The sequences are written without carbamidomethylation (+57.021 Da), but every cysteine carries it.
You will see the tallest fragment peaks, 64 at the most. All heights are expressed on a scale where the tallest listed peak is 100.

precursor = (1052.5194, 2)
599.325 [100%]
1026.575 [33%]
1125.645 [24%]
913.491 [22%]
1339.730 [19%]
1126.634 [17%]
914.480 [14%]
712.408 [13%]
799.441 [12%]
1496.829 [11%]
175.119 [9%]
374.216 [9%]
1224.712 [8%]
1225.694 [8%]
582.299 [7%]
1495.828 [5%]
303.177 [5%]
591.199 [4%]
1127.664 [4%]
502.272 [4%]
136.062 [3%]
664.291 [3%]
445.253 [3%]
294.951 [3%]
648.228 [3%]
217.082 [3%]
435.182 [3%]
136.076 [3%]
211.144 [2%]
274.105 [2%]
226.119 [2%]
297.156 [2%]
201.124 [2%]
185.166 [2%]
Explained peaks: Y immonium (136.076), y1 (175.119), internal SL (201.124), internal LP (211.144), internal DT (217.082), internal PGA (226.119), b3 (274.105), internal PGAA (297.156), y2 (303.177), y3 (374.216), internal YGVD (435.182), y4 (445.253), y5 (502.272), y6-NH3 (582.299), b6-H2O (591.199), y6 (599.325), b7-H2O (648.228), y7 (712.408), y8 (799.441), y9 (913.491), y9 M+1 (914.480), y10 (1026.575), y11 (1125.645), y11 M+1 (1126.634), y12 (1224.712), y13 (1339.730), y15 (1495.828)
Shortlist: {"GDTDGYGVDVVLNSLPGAAQR": "almost certain"}
Chemical formula: C89H142N26O33; Theoretical neutral mass: 2103.0233 Da; Precursor mass error: +0.5 ppm; Intensity explained: 91%; Backbone bonds with an ion: 15 of 20; Protein match: Mycolipanoate synthase (msl3, A0A089QRB9); Residues: 1601-1621; Taxon: Mycobacterium tuberculosis

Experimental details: The sample is from Mycobacterium tuberculosis TBR27. Sample details: material: inner membrane domain fraction; medium: Middlebrook 7H9 with OADC. Digestion: trypsin. Spectrometer: Q Exactive.